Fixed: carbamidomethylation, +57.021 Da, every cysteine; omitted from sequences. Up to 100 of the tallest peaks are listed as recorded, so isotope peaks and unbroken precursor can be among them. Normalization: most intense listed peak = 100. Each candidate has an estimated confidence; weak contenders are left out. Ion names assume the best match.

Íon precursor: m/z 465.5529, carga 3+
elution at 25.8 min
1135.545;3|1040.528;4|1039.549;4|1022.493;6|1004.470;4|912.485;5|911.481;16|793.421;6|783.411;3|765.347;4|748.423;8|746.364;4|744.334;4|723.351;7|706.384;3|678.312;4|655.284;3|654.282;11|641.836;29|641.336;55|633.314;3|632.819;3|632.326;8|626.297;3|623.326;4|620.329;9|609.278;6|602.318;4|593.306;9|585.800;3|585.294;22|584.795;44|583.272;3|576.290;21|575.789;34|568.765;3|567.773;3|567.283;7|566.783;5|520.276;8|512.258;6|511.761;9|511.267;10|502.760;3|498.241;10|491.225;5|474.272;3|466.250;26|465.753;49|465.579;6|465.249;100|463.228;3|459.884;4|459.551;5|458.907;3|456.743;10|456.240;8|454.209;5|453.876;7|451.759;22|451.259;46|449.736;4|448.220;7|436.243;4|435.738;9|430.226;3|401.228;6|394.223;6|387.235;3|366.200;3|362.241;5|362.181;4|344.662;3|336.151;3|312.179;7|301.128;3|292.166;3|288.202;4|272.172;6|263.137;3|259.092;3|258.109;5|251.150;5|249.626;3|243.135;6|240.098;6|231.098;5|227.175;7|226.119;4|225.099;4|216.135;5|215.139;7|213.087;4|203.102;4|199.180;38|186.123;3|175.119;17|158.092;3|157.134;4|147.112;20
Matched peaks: 175.119 y1+ +R | 312.179 y2+ +H | 498.241 y4+ +GE | 249.626 y4++ | 626.297 y5+ +Q | 723.351 y6+ +P | 362.181 y6++ | 633.314 y10++ | 259.092 b2+ +EE | 158.092 y1-NH3+ | 609.278 y5-NH3+ | 491.225 b4-H2O+ | 654.282 b5-H2O+ | 231.098 a2+ | 459.551 precursor-H2O+++ | 459.884 precursor-H2O+++ M+1 | 655.284 b5-H2O+ M+1
Call: EELHYPQGEHR [0.90]
Formula: C60H87N19O20 | Precursor error: -0.4 ppm | Matched intensity: 10% | Bonds covered: 7 of 10 | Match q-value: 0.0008 | Cleavage: one end was not made by the enzyme

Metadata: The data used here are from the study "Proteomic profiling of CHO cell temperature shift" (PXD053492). The sample originates from Cricetulus griseus. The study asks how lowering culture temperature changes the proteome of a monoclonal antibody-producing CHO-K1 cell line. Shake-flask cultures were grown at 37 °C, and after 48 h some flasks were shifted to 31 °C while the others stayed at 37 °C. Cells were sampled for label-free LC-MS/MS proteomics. Conditions of this sample: strain: CHO-K1 (monoclonal antibody producing); material: cells; medium: SFM-II; treatment: 37 °C (no shift). enzyme=trypsin. The spectra come from Orbitrap Eclipse, and fragmentation was by HCD.